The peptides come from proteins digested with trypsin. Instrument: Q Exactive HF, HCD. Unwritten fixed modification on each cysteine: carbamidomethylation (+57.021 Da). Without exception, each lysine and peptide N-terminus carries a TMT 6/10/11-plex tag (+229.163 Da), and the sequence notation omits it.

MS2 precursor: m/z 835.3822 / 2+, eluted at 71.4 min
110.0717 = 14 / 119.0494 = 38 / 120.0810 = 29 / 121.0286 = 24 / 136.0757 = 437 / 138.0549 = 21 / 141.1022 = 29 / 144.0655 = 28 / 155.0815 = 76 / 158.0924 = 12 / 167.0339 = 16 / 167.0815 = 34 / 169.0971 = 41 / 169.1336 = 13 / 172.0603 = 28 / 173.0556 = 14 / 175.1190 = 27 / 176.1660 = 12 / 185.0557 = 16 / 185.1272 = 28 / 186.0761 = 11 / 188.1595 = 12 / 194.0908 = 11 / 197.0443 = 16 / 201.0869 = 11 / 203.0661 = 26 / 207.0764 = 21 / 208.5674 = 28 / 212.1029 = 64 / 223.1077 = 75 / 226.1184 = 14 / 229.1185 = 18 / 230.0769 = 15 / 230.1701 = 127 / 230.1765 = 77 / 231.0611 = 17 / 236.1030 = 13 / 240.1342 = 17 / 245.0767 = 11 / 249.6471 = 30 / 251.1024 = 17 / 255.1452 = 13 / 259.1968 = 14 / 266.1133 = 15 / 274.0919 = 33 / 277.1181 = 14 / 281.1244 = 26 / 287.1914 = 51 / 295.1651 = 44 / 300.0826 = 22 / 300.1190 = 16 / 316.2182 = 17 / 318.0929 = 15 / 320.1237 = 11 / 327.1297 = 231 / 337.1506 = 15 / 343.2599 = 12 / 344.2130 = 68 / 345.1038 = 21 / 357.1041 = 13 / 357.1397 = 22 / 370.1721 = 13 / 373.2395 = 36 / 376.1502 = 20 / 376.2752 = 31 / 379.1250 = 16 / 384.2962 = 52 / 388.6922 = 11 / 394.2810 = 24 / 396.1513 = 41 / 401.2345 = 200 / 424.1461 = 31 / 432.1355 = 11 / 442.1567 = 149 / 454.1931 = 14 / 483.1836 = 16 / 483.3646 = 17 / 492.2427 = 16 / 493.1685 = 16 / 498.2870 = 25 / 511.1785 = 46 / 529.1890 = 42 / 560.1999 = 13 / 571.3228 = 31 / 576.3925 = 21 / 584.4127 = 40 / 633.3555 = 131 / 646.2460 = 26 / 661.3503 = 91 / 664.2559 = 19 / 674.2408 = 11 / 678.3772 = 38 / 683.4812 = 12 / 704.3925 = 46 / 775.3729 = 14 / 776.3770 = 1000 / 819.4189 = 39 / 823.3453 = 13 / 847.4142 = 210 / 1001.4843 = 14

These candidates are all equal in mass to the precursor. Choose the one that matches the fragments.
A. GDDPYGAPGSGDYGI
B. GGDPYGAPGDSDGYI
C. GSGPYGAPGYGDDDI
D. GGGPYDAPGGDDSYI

The answer is D.

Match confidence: confident
Annotation: Imm-Y (136.0757) | int AP-28 (141.1022) | int GP (155.0815) | int AP (169.0971) | int GD (173.0556) | int DS-18 (185.0557) | int DS (203.0661) | int GGP (212.1029) | int SY-28 (223.1077) | int APG (226.1184) | int GGD (230.0769) | tag ion (230.1701) | int DD (231.0611) | int SY (251.1024) | a1 (259.1968) | b1 (287.1914) | y2 (295.1651) | int DDS-18 (300.0826) | a2 (316.2182) | int DDS (318.0929) | int PGGD (327.1297) | b2 (344.2130) | int GGDD (345.1038) | a3 (373.2395) | int PYD (376.1502) | b3 (401.2345) | int PGGDD (442.1567) | b4 (498.2870) | int PGGDDS (529.1890) | a5 (633.3555) | b5 (661.3503) | b6 (776.3770) | a7 (819.4189) | y8 (823.3453) | b7 (847.4142) | b9 (1001.4843)